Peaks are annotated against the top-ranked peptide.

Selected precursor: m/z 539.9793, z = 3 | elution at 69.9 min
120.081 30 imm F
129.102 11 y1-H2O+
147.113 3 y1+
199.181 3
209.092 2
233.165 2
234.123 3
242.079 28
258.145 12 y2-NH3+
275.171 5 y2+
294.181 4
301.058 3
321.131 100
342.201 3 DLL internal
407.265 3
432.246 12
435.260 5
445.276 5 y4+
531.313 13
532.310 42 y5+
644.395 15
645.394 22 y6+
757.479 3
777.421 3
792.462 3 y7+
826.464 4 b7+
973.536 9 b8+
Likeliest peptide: LKDLLENFISGLQK 0.90
Mods: none | Elemental formula: C74H124N18O22 | Mass error: +1.4 ppm | Share of listed intensity explained: 43% | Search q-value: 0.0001 | Protein match: Splicing factor MUD2 (MUD2, P36084) | Protein positions: 226-239 | Residues the ladder does not order: L1-N7, G11-L12

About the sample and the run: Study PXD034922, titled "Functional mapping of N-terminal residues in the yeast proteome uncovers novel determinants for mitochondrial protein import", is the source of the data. Source organism: Saccharomyces cerevisiae. Experimental condition: strain: BY4741; material: cells; genotype: NAT3-protein A tagged; treatment: bait Nat3p (NatB); extract: IgG affinity purification of translating ribosomes (sel-TRAP). Cleavage enzyme: trypsin. The fragmentation method was HCD, and the measurements were made on Q Exactive.